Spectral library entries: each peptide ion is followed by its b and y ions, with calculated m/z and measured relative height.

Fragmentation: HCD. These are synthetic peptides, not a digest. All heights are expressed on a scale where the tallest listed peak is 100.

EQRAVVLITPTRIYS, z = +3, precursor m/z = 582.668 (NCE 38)
106.050	7	y1
243.127	3	b4^2+
258.108	2	b2
269.113	3	y2
269.653	2	y4^2+
292.661	3	b5^2+
320.177	2	y5^2+
342.195	4	b6^2+
368.703	17	y6^2+
398.737	2	b7^2+
414.210	5	b3
455.279	2	b8^2+
485.247	6	b4
505.803	2	b9^2+
538.298	5	y4
554.330	4	b10^2+
584.315	27	b5
639.346	16	y5
682.904	5	b12^2+
683.383	68	b6
736.399	100	y6
796.468	72	b7
837.446	42	y7
909.552	12	b8
950.531	15	y8
1010.599	1	b9
1063.615	4	y9

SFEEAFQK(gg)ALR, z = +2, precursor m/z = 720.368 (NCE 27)
175.119	34	y1
235.108	64	b2
288.203	26	y2
359.240	37	y3
364.150	39	b3
365.222	1	y5^2+
438.756	5	y6^2+
474.275	6	y7^2+
493.193	26	b4
538.796	10	y8^2+
564.230	27	b5
601.378	48	y4
603.317	39	y9^2+
676.852	10	y10^2+
729.437	69	y5
839.357	7	b7
876.505	100	y6
947.542	82	y7
1076.585	58	y8
1081.495	9	b8
1152.532	7	b9
1205.627	41	y9
1265.616	9	b10

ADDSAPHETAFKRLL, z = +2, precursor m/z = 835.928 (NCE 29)
187.071	2	b2
302.098	5	b3
389.130	7	b4
401.287	7	y3
460.167	6	b5
529.382	5	y4
557.822	15	y9^2+
606.348	100	y10^2+
641.867	12	y11^2+
685.383	28	y12^2+
694.279	5	b7
713.839	7	b13^2+
742.896	32	y13^2+
747.488	8	y6
770.381	7	b14^2+
800.410	4	y14^2+
823.322	8	b8
848.535	19	y7
924.369	3	b9
977.578	18	y8
995.406	3	b10
1114.637	9	y9
1142.475	2	b11
1211.690	40	y10
1270.570	2	b12
1282.727	2	y11
1369.759	1	y12

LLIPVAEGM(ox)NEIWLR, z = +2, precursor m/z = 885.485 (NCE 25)
175.119	2	y1
227.175	20	b2
288.203	2	y2
340.259	5	b3
474.282	4	y3
587.366	1	y4
607.418	2	b6
617.798	2	y10^2+
715.858	100	y12^2+
772.401	14	y13^2+
1034.509	6	y8
1163.551	5	y9
1234.589	8	y10
1333.657	2	y11
1430.710	27	y12

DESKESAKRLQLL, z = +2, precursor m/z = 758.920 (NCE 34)
132.102	7	y1
245.077	41	b2
245.186	9	y2
332.109	12	b3
460.204	4	b4
516.259	3	b9^2+
529.322	7	y9^2+
572.801	5	b10^2+
589.246	26	b5
593.369	24	y10^2+
636.885	36	y11^2+
642.430	25	y5
676.278	4	b6
693.373	37	b12^2+
701.407	25	y12^2+
747.316	3	b7
770.525	20	y6
841.562	27	y7
875.411	4	b8
928.594	99	y8
1031.512	8	b9
1057.636	100	y9
1144.596	5	b10
1185.731	13	y10
1272.763	10	y11

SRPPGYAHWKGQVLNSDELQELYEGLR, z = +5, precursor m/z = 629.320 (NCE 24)
175.119	3	y1
244.140	1	b2
319.169	6	y5^2+
345.224	17	y3
375.711	3	y6^2+
433.717	1	b8^2+
440.232	1	y7^2+
474.267	24	y4
504.261	3	y8^2+
526.616	1	b14^3+
564.630	2	b15^3+
590.804	1	b10^2+
593.641	3	b16^3+
619.315	2	b11^2+
631.983	28	b17^3+
637.330	67	y5
674.998	100	b18^3+
683.344	1	b12^2+
697.695	2	y18^3+
712.692	26	b19^3+
732.878	4	b13^2+
750.414	22	y6
755.378	22	b20^3+
783.376	2	y13^2+
789.420	6	b14^2+
798.393	32	b21^3+
836.087	3	b22^3+
846.442	2	b15^2+
879.457	30	y7
889.958	1	b16^2+
890.442	2	b23^3+
947.471	4	b17^2+
1007.516	9	y8
1011.993	13	b18^2+
1068.535	5	b19^2+
1132.564	1	b20^2+

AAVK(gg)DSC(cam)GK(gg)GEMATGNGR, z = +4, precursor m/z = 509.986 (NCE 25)
143.081	25	b2
232.140	4	y2
242.150	8	b3
252.630	25	y5^2+
288.148	3	y6^2+
300.161	4	b5^2+
343.677	2	b6^2+
346.183	12	y3
353.669	2	y7^2+
403.205	68	y4
484.288	9	b4
488.219	7	b12^3+
504.252	100	y5
545.580	2	b14^3+
573.272	5	b9^2+
575.290	33	y6
596.280	10	y11^2+
599.265	7	y15^3+
632.288	26	y16^3+
655.967	5	y17^3+
666.304	16	b11^2+
676.296	7	y12^2+
706.330	9	y7
731.824	20	b12^2+
767.343	15	b13^2+
777.325	4	y14^2+
846.377	3	b7
892.394	7	y9
898.394	3	y15^2+
903.399	2	b8

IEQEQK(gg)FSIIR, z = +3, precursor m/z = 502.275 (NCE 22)
175.119	14	y1
243.134	61	b2
288.203	23	y2
371.193	15	b3
401.287	29	y3
435.719	30	b6^2+
439.266	24	y6^2+
488.319	89	y4
500.235	14	b4
503.296	8	y7^2+
509.254	15	b7^2+
567.817	16	y8^2+
628.294	25	b5
631.846	93	y9^2+
635.388	77	y5
696.367	100	y10^2+
870.432	9	b6
877.525	10	y6

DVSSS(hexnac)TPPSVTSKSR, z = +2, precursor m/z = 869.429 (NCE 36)
215.103	15	b2
262.151	2	y2
302.135	8	b3
389.167	2	b4
390.246	1	y3
431.243	6	y8^2+
477.278	5	y4
479.769	50	y9^2+
530.293	1	y10^2+
578.326	6	y5
677.394	2	y6
764.426	4	y7
861.479	17	y8
958.532	100	y9
1059.579	15	y10